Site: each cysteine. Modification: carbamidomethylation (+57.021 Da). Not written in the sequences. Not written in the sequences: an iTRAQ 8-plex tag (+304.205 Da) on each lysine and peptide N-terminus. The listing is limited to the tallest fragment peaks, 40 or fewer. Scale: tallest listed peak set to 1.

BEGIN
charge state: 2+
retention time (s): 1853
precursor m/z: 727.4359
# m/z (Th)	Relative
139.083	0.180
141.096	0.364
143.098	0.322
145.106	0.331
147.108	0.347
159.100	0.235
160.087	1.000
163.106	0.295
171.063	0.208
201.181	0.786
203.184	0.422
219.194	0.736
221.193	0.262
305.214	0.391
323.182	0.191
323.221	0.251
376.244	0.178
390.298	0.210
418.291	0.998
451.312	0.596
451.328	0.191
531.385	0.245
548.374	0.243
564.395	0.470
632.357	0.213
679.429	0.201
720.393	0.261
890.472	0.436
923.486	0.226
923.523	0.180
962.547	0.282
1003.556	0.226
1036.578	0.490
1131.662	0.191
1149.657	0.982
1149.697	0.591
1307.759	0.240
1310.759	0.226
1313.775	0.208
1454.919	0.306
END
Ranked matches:
1. ILEDDLK (98%)
Calculated monoisotopic mass: 1452.8649 Da
Error: -5.3 ppm
Backbone bonds with an ion: 5 of 6
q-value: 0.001
Source protein: ATP-binding cassette sub-family E member 1 (Abce1, P61222)
Residues whose order the peaks leave open: E3-D4
Peak identities:
418.291: b1
451.312: y1
1036.578: y6
564.395: y2
890.472: b5
305.214: tag ion
531.385: b2
923.486: y5
1003.556: b6
390.298: a1
679.429: y3

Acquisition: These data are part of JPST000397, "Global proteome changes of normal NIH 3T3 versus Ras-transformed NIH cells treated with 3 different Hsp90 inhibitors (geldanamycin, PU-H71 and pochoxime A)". Material from Mus musculus was analysed. Digestion was done with trypsin. The mass spectrometer was TripleTOF 5600.